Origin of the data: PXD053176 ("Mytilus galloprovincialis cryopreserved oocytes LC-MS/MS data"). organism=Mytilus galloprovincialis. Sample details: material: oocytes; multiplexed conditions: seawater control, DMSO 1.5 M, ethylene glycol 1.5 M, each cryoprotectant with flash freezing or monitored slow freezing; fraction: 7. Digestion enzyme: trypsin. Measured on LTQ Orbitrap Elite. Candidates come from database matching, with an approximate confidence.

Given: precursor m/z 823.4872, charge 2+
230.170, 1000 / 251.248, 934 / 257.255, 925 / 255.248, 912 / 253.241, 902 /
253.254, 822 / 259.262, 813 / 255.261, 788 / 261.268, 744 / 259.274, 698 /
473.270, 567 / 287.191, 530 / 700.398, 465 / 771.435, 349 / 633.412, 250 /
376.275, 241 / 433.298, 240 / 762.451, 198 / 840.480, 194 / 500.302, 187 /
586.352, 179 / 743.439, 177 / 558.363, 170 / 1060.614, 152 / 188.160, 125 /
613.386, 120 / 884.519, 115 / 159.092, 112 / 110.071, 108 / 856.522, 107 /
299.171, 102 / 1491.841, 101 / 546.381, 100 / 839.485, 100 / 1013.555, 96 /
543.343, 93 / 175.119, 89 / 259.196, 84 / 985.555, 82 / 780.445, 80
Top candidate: (+229.16)-GWINAIESLGK(+229.16) (0.99)
Monoisotopic mass: 1644.9605 Da; Precursor error: -0.4 ppm; Cleavages seen: 10 of 10; Protein match: Family 31 glucosidase KIAA1161 (MGAL_10B063783, A0A8B6H031); Species: Mytilus galloprovincialis; Precursor neutral mass: 1644.960 Da; Residues the ladder does not order: none
Marked peaks:
imm(W)	159.092
cleaved tag	230.170
a1+	259.196
b1+	287.191
internal INA	299.171
y1+	376.275
y2+	433.298
b2+	473.270
y3+	546.381
a3+	558.363
b3+	586.352
y4+	633.412
b4+	700.398
a5+	743.439
y5+	762.451
b5+	771.435
a6+	856.522
b6+	884.519
b7+	1013.555
y8+	1060.614